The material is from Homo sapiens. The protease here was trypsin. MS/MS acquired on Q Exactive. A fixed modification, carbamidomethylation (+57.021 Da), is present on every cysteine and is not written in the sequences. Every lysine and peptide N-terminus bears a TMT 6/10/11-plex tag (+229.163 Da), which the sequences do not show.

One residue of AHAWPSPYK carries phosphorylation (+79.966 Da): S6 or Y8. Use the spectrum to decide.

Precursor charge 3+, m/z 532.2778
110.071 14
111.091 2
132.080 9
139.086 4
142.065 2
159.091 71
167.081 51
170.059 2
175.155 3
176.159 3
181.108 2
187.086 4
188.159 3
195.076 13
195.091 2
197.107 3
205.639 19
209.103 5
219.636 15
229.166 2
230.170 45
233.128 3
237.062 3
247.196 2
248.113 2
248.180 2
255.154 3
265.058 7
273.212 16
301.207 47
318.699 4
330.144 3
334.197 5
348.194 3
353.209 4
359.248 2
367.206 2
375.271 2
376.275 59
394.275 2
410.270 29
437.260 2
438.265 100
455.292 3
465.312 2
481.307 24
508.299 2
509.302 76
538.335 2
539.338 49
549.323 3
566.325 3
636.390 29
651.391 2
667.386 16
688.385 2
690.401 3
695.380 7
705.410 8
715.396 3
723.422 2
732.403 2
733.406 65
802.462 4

Putting the modification on S6 matches y3(2+) at 318.699, y2 at 539.338 and y3 at 636.390; putting it on Y8 does not. S6 bears the modification, and the peptide is AHAWPS(+79.97)PYK.

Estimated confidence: 99%
Explained peaks: 110.071 (H immonium) | 159.091 (W immonium) | 181.108 (HA-CO internal) | 209.103 (HA internal) | 219.636 (b2(2+)) | 230.170 (whole tag) | 237.062 (PS(+79.97)-CO internal) | 255.154 (b3(2+)) | 265.058 (PS(+79.97) internal) | 273.212 (a1) | 301.207 (b1) | 318.699 (y3(2+)) | 348.194 (b4(2+)) | 353.209 (y4-H3PO4(2+)) | 359.248 (y1-NH3) | 376.275 (y1) | 410.270 (a2) | 438.265 (b2) | 481.307 (a3) | 509.302 (b3) | 539.338 (y2) | 636.390 (y3) | 667.386 (a4) | 695.380 (b4) | 705.410 (y4-H3PO4) | 802.462 (y5-H3PO4)